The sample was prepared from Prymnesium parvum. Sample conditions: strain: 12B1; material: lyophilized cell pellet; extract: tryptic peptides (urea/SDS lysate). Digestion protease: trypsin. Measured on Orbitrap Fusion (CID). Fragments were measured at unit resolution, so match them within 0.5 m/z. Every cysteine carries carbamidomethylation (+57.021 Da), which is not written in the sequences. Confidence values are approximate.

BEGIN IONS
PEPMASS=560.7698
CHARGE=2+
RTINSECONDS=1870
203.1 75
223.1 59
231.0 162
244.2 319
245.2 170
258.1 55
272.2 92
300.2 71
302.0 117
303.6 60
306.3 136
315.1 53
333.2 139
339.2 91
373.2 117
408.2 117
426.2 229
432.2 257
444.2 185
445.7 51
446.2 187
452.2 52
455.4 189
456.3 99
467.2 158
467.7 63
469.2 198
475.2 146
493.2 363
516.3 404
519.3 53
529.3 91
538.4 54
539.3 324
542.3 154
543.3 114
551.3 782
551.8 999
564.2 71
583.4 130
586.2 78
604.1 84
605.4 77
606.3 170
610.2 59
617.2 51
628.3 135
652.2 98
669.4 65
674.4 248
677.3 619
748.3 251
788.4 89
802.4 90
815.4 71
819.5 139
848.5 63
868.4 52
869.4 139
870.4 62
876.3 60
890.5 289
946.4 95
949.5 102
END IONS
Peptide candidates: {"TEAAALACGTR": "99%"}
Modified residues: only the fixed ones
Elemental formula: C44H77N15O17S
Calculated monoisotopic mass: 1119.5343 Da
Explained intensity: 48%
Bonds covered: 8 of 10
Species: Prymnesium parvum
Neutral mass: 1119.525 Da
Annotation: 203.1 = a2+, 231.0 = b2+, 258.1 = y2-H2O+, 302.0 = b3+, 315.1 = y3-H2O+, 333.2 = y3+, 339.2 = y6++, 373.2 = b4+, 426.2 = b5-H2O+, 444.2 = b5+, 445.7 = y9++, 475.2 = y4-H2O+, 493.2 = y4+, 529.3 = a6+, 539.3 = b6-H2O+, 551.8 = p-H2O++, 564.2 = y5+, 628.3 = b7+, 677.3 = y6+, 748.3 = y7+, 788.4 = b8+, 802.4 = y8-NH3+, 819.5 = y8+, 890.5 = y9+, 946.4 = b10+